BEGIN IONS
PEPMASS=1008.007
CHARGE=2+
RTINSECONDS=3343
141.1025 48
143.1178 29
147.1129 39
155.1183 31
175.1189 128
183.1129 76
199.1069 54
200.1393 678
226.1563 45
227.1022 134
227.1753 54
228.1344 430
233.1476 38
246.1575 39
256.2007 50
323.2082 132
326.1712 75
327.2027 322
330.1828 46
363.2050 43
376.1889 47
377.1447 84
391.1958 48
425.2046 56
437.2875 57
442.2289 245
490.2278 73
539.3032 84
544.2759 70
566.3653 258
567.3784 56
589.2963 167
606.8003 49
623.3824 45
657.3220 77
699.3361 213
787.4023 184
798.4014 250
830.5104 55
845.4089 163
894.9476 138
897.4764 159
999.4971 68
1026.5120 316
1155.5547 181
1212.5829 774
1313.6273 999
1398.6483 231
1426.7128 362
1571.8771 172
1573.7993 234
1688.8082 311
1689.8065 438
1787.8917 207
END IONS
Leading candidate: NLVDFLTGEEVVC(cam)H(cam)VAR
How sure: 75%
Next best: anything else (25%)
Marked peaks:
175.1189,y_1
200.1393,a_2
228.1344,b_2
246.1575,y_2
327.2027,b_3
376.1889,int(DFL)
425.2046,b_4-NH3
442.2289,b_4
539.3032,y_4
589.2963,b_5
606.8003,y_10(2+)
657.3220,y_11(2+)
699.3361,y_5
787.4023,y_13(2+)
798.4014,y_6
897.4764,y_7
999.4971,parent-NH3(2+)
1026.5120,y_8
1155.5547,y_9
1212.5829,y_10
1313.6273,y_11
1426.7128,y_12
1573.7993,y_13
1688.8082,y_14
1689.8065,y_14+i
1787.8917,y_15

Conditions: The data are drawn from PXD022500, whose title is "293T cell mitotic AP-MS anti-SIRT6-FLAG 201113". In terms of species, the sample is from Homo sapiens. Experimental condition: strain: HEK293T; material: cells; treatment: paclitaxel (mitotic arrest); time: mitosis; medium: DMEM with 10% fetal bovine serum; extract: anti-FLAG immunoprecipitation, in-gel digest. The proteins were cleaved with trypsin. These are HCD spectra acquired on Q Exactive HF.